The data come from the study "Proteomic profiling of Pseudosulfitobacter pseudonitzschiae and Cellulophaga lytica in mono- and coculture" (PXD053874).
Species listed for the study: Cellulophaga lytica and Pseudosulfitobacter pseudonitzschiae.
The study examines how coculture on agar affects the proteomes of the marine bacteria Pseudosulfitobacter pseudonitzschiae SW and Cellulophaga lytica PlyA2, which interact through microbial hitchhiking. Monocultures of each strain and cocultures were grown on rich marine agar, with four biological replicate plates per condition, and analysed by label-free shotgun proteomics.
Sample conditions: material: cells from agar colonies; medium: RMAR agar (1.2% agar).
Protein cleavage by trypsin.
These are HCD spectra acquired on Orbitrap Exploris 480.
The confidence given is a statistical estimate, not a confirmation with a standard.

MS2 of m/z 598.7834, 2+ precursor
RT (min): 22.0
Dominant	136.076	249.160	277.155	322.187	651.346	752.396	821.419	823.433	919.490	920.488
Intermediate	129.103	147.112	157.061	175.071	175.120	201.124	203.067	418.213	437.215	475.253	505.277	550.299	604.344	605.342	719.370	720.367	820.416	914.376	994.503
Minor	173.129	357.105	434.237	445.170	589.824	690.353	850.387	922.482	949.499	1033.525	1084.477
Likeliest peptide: SDGNATTIDFR 0.99
Modifications: none
Formula: C49H77N15O20
Explained intensity: 31%
Bond coverage: 8 of 10
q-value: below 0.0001
Protein: Glutathione hydrolase proenzyme (Celly_1759, F0RBG1)
Species: Cellulophaga lytica
Precursor neutral mass: 1195.552 Da
Fragment assignments: 175.071 [a2], 175.120 [y1], 203.067 [b2], 322.187 [y2], 357.105 [b4-NH3], 437.215 [y3], 445.170 [b5], 550.299 [y4], 651.346 [y5], 752.396 [y6], 823.433 [y7], 994.503 [y9]
Probable second peptide in the scan: YIVTDVAGTTR, charge 2, m/z 598.32; its peaks: 277.155 [b2], 434.237 [y4], 505.277 [y5], 604.344 [y6], 719.370 [y7], 820.416 [y8], 919.490 [y9]